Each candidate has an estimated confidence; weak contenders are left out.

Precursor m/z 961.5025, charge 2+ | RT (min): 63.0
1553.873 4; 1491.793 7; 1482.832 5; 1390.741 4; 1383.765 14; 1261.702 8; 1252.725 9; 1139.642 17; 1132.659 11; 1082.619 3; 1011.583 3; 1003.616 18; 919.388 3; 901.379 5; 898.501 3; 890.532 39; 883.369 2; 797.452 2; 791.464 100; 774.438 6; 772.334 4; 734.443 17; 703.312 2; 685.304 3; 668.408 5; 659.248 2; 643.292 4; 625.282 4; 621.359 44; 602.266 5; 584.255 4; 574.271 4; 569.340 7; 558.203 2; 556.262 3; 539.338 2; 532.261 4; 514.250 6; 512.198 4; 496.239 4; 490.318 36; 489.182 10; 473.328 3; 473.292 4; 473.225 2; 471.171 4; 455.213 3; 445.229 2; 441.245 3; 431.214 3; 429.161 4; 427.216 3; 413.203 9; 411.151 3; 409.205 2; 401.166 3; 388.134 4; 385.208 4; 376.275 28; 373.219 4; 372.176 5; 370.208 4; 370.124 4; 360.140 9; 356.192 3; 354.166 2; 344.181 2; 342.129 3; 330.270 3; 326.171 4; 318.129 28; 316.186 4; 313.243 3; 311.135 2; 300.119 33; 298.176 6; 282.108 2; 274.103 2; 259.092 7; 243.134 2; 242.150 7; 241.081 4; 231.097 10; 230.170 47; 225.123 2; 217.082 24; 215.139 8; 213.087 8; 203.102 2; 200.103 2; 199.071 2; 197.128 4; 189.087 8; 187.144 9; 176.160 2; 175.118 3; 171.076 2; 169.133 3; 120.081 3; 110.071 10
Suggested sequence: SETITEEELVGLMNK(tmt)
Certainty: 99%
Molecular formula: C79[13C]4H141N18[15N]O30S
Precursor mass error: -0.7 ppm
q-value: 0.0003
Precursor neutral mass: 1920.990 Da
What each peak is: y1 +K(tmt) (376.275) | y2 +N (490.318) | y3 +M (621.359) | y4 +L (734.443) | y5 +G (791.464) | y6 +V (890.532) | y7 +L (1003.616) | y8 +E (1132.659) | y9 +E (1261.702) | y10 +E (1390.741) | y11 +T (1491.793) | b2 +SE (217.082) | b3 +T (318.129) | b4 +I (431.214) | b5 +T (532.261) | b8 +EEE (919.388) | y2-NH3 (473.292) | y5-NH3 (774.438) | b2-H2O (199.071) | b3-H2O (300.119) | b4-H2O (413.203) | b5-H2O (514.250) | b6-H2O (643.292) | b7-H2O (772.334) | b8-H2O (901.379) | a2 (189.087) | int TI-CO (187.144) | int TI-H2O (197.128) | int ET-CO (203.102) | int ET-H2O (213.087) | int TI (215.139) | int EL-H2O (225.123) | int ET (231.097) | int EE-H2O (241.081) | int EL (243.134) | int EE (259.092) | int TIT-H2O (298.176) | int TIT (316.186) | int ETI-H2O (326.171) | int TEE-H2O (342.129) | int ETI (344.181) | int EEL-H2O (354.166) | int TEE (360.140) | int EEE-H2O (370.124) | int EEL (372.176) | int EEE (388.134) | int ETIT (445.229) | int ITEE (473.225) | int TEEE (489.182) | cleaved tag (230.170)

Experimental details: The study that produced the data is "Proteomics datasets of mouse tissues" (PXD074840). The biological material was derived from Mus musculus. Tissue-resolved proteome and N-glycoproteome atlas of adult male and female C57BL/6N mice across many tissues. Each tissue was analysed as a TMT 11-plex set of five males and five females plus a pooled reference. Recorded for this sample: strain: C57BL/6N; sex: male and female mixed in TMT set. Protease: trypsin. How were the spectra acquired? On Orbitrap Exploris 240, using HCD.